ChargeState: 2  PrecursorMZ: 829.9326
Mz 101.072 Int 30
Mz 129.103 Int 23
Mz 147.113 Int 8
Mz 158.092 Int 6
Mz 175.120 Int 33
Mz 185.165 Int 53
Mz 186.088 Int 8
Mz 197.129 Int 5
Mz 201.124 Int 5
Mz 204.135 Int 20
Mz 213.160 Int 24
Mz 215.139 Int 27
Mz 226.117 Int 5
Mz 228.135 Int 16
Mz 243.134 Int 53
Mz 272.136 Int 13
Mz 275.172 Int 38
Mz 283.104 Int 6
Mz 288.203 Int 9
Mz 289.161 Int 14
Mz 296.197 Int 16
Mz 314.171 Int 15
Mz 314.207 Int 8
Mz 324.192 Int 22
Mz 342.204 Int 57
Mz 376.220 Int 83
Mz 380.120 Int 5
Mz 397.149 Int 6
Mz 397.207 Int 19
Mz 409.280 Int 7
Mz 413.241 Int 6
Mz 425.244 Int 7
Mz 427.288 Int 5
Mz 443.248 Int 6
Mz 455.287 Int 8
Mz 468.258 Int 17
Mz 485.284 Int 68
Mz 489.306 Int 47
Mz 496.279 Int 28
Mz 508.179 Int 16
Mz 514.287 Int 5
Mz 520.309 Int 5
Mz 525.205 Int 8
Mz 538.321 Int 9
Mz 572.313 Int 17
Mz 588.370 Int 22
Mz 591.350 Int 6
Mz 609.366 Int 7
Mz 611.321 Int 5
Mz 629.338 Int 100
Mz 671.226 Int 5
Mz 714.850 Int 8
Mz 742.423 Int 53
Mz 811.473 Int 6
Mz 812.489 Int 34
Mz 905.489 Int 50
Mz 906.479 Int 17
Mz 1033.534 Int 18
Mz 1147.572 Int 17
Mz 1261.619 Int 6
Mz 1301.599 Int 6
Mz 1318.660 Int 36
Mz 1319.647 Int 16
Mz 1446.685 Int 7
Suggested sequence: IVQGNNQYLGSPVNR (very high, 99%)
Mods: none
Calculated monoisotopic mass: 1657.8536 Da
Cleavages seen: 12 of 14
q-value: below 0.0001
Fragment assignments:
ion	m/z
y1+	175.120
y2+	289.161
y4+	485.284
y5+	572.313
y6+	629.338
y7+	742.423
y8+	905.489
y9+	1033.534
y10+	1147.572
y11+	1261.619
y12+	1318.660
y13+	1446.685
b2+	213.160
y1-NH3+	158.092
y2-NH3+	272.136
y4-NH3+	468.258
y6-H2O+	611.321
y12-NH3+	1301.599
y13-H2O++	714.850
b3-NH3+	324.192
a2+	185.165
int(QG)	186.088
int(PV)	197.129
int(VQ)	228.135
imm Q	101.072

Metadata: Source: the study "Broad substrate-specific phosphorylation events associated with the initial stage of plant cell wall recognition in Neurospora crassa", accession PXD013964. Sample source (organism): Neurospora crassa. Recorded for this sample: strain: FGSC 2489; genotype: wild type; medium: Vogel's salts, pre-grown on 2% sucrose; treatment: cellobiose; dose: 0.5%; time: 2 minute. Enzyme used for proteolysis: trypsin. Acquisition instrument: Q Exactive.